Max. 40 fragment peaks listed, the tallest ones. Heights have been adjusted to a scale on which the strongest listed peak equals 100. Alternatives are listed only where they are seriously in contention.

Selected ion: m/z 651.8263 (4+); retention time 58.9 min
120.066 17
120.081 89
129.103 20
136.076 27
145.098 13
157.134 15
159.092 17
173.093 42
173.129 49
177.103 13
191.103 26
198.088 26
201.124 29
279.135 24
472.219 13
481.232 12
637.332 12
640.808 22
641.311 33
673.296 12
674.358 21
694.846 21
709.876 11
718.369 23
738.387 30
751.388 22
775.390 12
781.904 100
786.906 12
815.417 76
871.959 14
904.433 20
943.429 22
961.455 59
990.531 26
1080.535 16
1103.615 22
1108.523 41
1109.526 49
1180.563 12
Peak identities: y15²⁺ (781.904); imm(F) (120.081); b2 (173.093); y14²⁺ (738.387); b9 (943.429); y12²⁺ (674.358); y1-H2O (129.103); imm(W) (159.092); a2 (145.098); y11-NH3²⁺ (637.332); b6 (673.296); y13²⁺ (709.876)
Plausible peptides:
1. TAWENAVNGVSGAGPITHFDASKFK	strong
Modifications: none; Monoisotopic mass: 2603.2769 Da; Backbone bonds with an ion: 7 of 24; Observed mass: 2603.276 Da

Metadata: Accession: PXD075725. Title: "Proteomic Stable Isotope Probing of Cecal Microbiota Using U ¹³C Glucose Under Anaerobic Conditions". Sample details: organism: mouse cecal microbiota; treatment: 100% U-13C glucose labelling; medium: deoxygenated M9 medium with 0.3 g/L sodium thioglycolate; setting: anaerobic incubation. The digesting enzyme was trypsin. Acquisition details: instrument Orbitrap Fusion Lumos, fragmentation HCD.